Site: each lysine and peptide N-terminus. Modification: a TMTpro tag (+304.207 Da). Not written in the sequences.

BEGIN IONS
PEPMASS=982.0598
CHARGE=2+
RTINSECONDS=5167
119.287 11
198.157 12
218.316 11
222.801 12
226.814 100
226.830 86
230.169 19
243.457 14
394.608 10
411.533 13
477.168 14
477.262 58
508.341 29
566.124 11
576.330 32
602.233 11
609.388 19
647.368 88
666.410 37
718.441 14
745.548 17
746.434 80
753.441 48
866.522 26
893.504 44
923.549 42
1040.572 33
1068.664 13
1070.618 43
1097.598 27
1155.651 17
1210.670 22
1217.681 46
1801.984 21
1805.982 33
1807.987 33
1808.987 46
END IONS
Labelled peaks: 508.34 = y2 +GK, 609.39 = y3 +T, 666.41 = y4 +G, 753.44 = y5 +S, 866.52 = y6 +L, 923.55 = y7 +G, 1070.62 = y8 +F, 1217.68 = y9 +F, 477.26 = b2 +GD, 576.33 = b3 +V, 647.37 = b4 +A, 746.43 = b5 +V, 893.50 = b6 +F, 1040.57 = b7 +F, 1097.60 = b8 +G, 1210.67 = b9 +L, 718.44 = a5
ID: GDVAVFFGLSGTGK
Confidence: 0.99
PTMs: only the fixed ones
Formula: C78[13C]14H145N17[15N]4O25
Monoisotopic mass: 1962.1072 Da
Bond coverage: 11 of 13
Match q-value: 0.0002
Precursor neutral mass: 1962.105 Da
Stretches of unproven order: G1-D2, G13-K14

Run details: Digestion protease: trypsin. Instrument for these spectra: Orbitrap Fusion Lumos.